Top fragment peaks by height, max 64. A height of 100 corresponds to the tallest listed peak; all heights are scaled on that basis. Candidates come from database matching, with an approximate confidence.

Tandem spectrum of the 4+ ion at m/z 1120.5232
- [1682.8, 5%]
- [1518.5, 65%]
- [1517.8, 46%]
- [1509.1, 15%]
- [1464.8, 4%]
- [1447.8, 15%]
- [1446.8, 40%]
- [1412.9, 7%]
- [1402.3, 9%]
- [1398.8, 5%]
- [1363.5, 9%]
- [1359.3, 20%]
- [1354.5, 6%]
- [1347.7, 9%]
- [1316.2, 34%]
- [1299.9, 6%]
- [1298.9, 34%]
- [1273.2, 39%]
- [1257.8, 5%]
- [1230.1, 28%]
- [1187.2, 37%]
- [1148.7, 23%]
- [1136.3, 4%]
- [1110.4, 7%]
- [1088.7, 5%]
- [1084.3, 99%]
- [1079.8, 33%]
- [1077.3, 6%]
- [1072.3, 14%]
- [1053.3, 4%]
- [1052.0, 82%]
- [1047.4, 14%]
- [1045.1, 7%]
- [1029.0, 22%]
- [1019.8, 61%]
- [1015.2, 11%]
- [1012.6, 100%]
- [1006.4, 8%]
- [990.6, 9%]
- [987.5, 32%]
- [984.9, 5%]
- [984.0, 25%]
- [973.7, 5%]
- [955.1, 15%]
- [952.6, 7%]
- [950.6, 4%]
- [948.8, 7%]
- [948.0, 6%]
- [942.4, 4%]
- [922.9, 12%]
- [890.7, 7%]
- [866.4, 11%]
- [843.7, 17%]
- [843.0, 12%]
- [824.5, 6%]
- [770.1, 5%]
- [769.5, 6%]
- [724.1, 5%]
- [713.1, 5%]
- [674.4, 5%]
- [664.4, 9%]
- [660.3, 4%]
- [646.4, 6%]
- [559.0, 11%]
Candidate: [+229.1629]-SISEIK[+229.1629]PPNLFPLAPQEITHC[+57.0215]HDEDDDEEEEEEE
Reliability: probable, 90%
PTMs: a TMT 6/10/11-plex tag on the N-terminus, a TMT 6/10/11-plex tag on K6 and carbamidomethylation on C21
Molecular formula: C186[13C]8H294N44[15N]2O73S
Calculated monoisotopic mass: 4478.0637 Da
Precursor error: -0.0 ppm
Backbone bonds with an ion: 9 of 33
Protein: Cytosolic purine 5'-nucleotidase (Nt5c2, D3ZMY7)
Protein's organism: Rattus norvegicus
Fragment assignments:
- b6^2, 559.0
- b4, 646.4
- y5, 664.4
- b9^2, 713.1
- b10^2, 769.5
- b11^2, 843.0
- b13^2, 948.0
- b14^2, 984.0
- b22^3, 990.6
- a6, 1088.7

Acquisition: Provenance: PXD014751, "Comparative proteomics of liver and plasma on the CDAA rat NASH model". The sample material stems from Rattus norvegicus. Conditions of this sample: strain: Han Wistar (RjHan:WI); time: 12 weeks on diet; diet: CDAA and CSAA animals mixed in one TMT plex. The digestion used trypsin. The fragmentation method was CID, and the measurements were made on Orbitrap Fusion Lumos. Fragment m/z values are accurate only to about 0.5.